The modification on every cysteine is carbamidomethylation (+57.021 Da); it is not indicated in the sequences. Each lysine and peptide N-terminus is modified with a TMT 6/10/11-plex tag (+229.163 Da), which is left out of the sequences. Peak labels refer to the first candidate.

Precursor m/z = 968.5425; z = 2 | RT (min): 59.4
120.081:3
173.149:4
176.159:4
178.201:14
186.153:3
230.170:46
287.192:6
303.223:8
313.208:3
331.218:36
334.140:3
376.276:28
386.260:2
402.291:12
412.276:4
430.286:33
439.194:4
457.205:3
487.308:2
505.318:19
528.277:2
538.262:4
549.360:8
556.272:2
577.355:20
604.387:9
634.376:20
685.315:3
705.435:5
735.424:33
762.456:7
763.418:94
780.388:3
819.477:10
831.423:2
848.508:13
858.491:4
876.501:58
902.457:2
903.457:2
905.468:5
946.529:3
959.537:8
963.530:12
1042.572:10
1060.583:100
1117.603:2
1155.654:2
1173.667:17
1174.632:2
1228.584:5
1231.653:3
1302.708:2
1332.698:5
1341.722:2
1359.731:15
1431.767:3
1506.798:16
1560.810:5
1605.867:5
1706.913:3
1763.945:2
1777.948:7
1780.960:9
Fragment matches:
* 120.081 = F immonium
* 230.170 = tag ion
* 303.223 = a1+
* 331.218 = b1+
* 334.140 = internal-FGE
* 376.276 = y1+
* 402.291 = a2+
* 412.276 = b2-H2O+
* 430.286 = b2+
* 457.205 = internal-PSGGGT
* 487.308 = y2-H2O+
* 505.318 = y2+
* 549.360 = a3+
* 577.355 = b3+
* 604.387 = y3+
* 634.376 = b4+
* 705.435 = y4+
* 735.424 = a5+
* 762.456 = y5+
* 763.418 = b5+
* 819.477 = y6+
* 848.508 = a6+
* 858.491 = b6-H2O+
* 876.501 = b6+
* 959.537 = precursor-H2O++
* 963.530 = y8+
* 1042.572 = b8-H2O+
* 1060.583 = b8+
* 1117.603 = b9+
* 1155.654 = y10-H2O+
* 1173.667 = y10+
* 1174.632 = b10+
* 1231.653 = b11+
* 1302.708 = y11+
* 1332.698 = b12+
* 1341.722 = y12-H2O+
* 1359.731 = y12+
* 1431.767 = b13+
* 1506.798 = y13+
* 1560.810 = b14+
* 1605.867 = y14+
Interpretation: TVFGELPSGGGTVEK
Confidence in the match: 99%
Molecular formula: C81[13C]8H144N18[15N]2O27
Calculated mass: 1935.0719 Da
Mass error: -0.7 ppm
Matched intensity: 88%
From protein: Galactose mutarotase (Galm, Q8K157)
Location: 7-21
Observed mass: 1935.070 Da

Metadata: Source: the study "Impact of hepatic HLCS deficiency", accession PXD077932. Taxon: Mus musculus. The sample: run type: fraction series; material: liver; genotype: Hlcs floxed; time: 24 h fasted; tmt mix: eGFP-injected control and iCre-injected Hlcs liver knockout; fraction: 6. Digestion protease: trypsin. Mass spectrometer: Orbitrap Fusion Lumos. Fragmentation method: HCD.